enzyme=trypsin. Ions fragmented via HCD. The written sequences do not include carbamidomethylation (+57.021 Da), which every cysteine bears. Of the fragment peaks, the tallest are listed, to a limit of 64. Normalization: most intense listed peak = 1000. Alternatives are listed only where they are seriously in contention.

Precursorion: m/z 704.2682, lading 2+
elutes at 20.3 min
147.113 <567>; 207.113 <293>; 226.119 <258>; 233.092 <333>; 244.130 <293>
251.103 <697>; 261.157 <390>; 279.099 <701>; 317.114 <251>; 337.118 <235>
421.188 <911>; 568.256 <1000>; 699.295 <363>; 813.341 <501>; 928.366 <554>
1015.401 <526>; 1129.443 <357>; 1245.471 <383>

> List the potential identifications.
YDNSDNMFCNK
How sure: high

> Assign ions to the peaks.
{"y1+": 147.113, "y2+": 261.157, "y3+": 421.188, "y4+": 568.256, "y5+": 699.295, "y6+": 813.341, "y7+": 928.366, "y8+": 1015.401, "y9+": 1129.443, "b2+": 279.099, "y2-NH3+": 244.130, "a2+": 251.103}

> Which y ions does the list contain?
y1, y2, y3, y4, y5, y6, y7, y8 and y9.

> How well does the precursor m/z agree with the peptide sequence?
The calculated m/z comes out at 704.2688, for an error of -0.9 ppm.

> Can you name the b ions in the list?
b2.

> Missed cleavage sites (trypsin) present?
No.